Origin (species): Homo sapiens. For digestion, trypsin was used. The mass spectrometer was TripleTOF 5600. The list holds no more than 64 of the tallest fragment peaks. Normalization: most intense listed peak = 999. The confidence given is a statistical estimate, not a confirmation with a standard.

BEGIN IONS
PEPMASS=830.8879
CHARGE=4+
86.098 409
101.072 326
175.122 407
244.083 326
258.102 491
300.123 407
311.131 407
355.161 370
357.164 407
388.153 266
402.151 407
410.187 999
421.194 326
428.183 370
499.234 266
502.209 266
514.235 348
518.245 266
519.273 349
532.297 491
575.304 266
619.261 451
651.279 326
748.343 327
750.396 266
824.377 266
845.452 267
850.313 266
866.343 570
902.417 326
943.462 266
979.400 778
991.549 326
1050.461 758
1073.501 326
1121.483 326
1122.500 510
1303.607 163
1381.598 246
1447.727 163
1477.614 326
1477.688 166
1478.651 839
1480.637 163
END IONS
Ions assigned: 175.122 y(1); 619.261 y(5); 866.343 y(7); 979.400 y(8); 1050.461 y(9); 1121.483 y(10); 1477.614 y(13); 402.151 b(3); 499.234 internal PC[+57.0215]VAA; 86.098 Imm-L/I; 101.072 Imm-Q
Best candidate: [+42.0106]-AQC[+57.0215]VQSVQELIPDSFVPC[+57.0215]VAALC[+57.0215]SDEAER - fairly high
Modifications: acetylation on the N-terminus, carbamidomethylation on C3, carbamidomethylation on C18 and carbamidomethylation on C23; Calculated mass: 3319.5159 Da; Backbone bonds with an ion: 8 of 28; Precursor neutral mass: 3319.522 Da; Order taken from the database: A1-C3, V4-V16, P17-V19, C23-S24, D25-E28